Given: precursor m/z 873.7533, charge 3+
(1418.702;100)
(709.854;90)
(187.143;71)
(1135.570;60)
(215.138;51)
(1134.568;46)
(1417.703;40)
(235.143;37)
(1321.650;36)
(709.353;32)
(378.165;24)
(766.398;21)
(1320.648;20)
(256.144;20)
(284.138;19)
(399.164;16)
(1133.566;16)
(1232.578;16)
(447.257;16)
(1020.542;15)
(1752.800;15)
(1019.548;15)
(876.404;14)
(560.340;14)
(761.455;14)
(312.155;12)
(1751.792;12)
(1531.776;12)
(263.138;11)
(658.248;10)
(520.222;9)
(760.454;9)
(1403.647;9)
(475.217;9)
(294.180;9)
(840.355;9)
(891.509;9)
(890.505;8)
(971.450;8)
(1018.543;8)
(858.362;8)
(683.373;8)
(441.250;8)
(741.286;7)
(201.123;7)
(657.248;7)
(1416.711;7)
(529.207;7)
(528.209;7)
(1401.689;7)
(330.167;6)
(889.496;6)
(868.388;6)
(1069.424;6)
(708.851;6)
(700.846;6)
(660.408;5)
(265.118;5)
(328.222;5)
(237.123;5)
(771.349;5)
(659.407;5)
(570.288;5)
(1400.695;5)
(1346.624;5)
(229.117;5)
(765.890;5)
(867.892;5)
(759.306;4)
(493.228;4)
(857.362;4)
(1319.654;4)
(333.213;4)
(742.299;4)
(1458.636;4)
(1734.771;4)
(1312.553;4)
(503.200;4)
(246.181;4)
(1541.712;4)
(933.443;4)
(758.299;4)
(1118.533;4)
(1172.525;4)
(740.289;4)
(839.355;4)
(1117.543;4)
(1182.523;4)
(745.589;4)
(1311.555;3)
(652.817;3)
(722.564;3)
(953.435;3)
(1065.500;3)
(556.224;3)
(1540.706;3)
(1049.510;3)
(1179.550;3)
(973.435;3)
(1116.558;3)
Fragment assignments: 294.180: y2, 441.250: y3, 570.288: y4, 683.373: y5, 1232.578: y10, 1346.624: y11, 1403.647: y12, 1540.706: y13, 1751.792: y15, 876.404: y15²⁺, 263.138: b2, 378.165: b3, 1734.771: y15-NH3, 867.892: y15-NH3²⁺, 235.143: a2, 868.388: y15-NH3²⁺+i, 1541.712: y13+i, 1752.800: y15+i
Likeliest peptide: YVDLTYIPNHGNPSYSDIEFFK, highly likely, 90%
Formula: C123H171N27O37; Calculated mass: 2618.2329 Da; Explained intensity: 16%; Cleavages seen: 11 of 21; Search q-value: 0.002; Protein: Microtubule-associated protein futsch,Electromotor neuron-associated protein 2 (MEDL_48354, A0A8S3TQ29); Residues: 1302-1323; Taxon: Mytilus edulis; Measured neutral mass: 2618.238 Da; Specificity: one end was not made by the enzyme; Residues whose order the peaks leave open: Y1-V2, L4-I7, P8-N9, P13-D17, F21-K22

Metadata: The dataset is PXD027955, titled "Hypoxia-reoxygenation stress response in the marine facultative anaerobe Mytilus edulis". Source organism: Mytilus edulis. Sample details: material: digestive gland mitochondria; extract: phosphoprotein enrichment; treatment: normoxic control. The proteins were cleaved with trypsin. Spectra were acquired on Q Exactive.